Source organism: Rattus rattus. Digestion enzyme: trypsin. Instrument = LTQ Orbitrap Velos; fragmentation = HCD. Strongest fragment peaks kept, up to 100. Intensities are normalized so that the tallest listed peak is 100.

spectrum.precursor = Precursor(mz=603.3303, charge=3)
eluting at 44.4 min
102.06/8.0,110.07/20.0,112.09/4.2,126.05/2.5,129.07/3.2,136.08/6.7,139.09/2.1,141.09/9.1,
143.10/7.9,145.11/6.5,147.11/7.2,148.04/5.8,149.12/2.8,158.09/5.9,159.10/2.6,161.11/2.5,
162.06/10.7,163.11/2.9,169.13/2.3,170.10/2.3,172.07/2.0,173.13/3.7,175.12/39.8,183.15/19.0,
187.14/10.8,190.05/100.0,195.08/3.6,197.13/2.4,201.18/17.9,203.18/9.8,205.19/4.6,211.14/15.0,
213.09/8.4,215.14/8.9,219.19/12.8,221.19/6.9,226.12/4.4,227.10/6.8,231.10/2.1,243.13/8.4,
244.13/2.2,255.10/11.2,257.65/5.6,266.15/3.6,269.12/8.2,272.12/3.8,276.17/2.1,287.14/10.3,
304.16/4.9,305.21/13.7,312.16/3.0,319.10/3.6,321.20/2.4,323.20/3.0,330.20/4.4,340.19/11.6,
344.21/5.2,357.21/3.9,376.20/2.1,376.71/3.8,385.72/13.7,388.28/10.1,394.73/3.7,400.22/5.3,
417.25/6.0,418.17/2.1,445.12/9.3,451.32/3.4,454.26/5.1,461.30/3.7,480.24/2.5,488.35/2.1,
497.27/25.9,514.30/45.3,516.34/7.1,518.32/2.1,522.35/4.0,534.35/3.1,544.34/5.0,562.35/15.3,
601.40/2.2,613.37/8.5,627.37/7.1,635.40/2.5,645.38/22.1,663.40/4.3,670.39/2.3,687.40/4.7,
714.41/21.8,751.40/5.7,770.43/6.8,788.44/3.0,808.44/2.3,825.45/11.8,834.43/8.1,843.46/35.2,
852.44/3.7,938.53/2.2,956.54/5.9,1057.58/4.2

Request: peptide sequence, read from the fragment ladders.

The neutral mass calculated from the precursor m/z 603.3303 and charge 3+ is 1806.969 Da.

y-ion series, C-terminus onward, starting at 19.018 (water plus a proton):
y1 175.12: +156.10 = R
y2 304.16: +129.04 = E
y3 417.25: +113.09 = L/I
y4 514.30: +97.05 = P
y5 613.37: +99.07 = V
y6 714.41: +101.04 = T
y7 843.46: +129.05 = E
y8 956.54: +113.08 = L/I
y9 1057.58: +101.04 = T
Step from the last y ion to MH+: 750.40 = a gap, not read here

The b series goes from the N-terminus, and its starting value is a proton (1.007):
b1 190.05: +189.04 = M(+15.99) with the terminal +42.01
b2 319.10: +129.05 = E
b3 751.40: +432.30 = K(+304.21)
b4 852.44: +101.04 = T

Match = [Acetyl]-M[Oxidation]EK[iTRAQ8plex]TLETVPLER, mass (calc.) = 1806.970 Da. The ladders do not distinguish L from I.

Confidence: 0.99
Ions assigned: y1 175.12 | y2 304.16 | y3 417.25 | y4 514.30 | y4++ 257.65 | y5 613.37 | y6 714.41 | y7 843.46 | y8 956.54 | y9 1057.58 | b1 190.05 | b2 319.10 | b3 751.40 | b3++ 376.20 | b4 852.44 | y1-NH3 158.09 | y2-NH3 287.14 | y3-NH3 400.22 | y4-NH3 497.27 | y7-H2O 825.45 | y8-H2O 938.53 | b2-CH4SO 255.10 | b3-CH4SO 687.40 | b4-CH4SO 788.44 | b4-H2O 834.43 | b11-H2O++ 808.44 | a1 162.06 | VP-CO internal 169.13 | PL-CO internal 183.15 | TL-CO internal 187.14 | VP internal 197.13 | PL internal 211.14 | ET-H2O internal 213.09 | TL internal 215.14 | ET internal 231.10 | LE internal 243.13 | PLE internal 340.19 | K[iTRAQ8plex]T-H2O internal 516.34 | K[iTRAQ8plex]T internal 534.35 | EK[iTRAQ8plex]-H2O internal 544.34 | EK[iTRAQ8plex] internal 562.35 | EK[iTRAQ8plex]T-H2O internal 645.38 | EK[iTRAQ8plex]T internal 663.40 | imm E 102.06 | imm R-NH3 112.09 | whole tag 305.21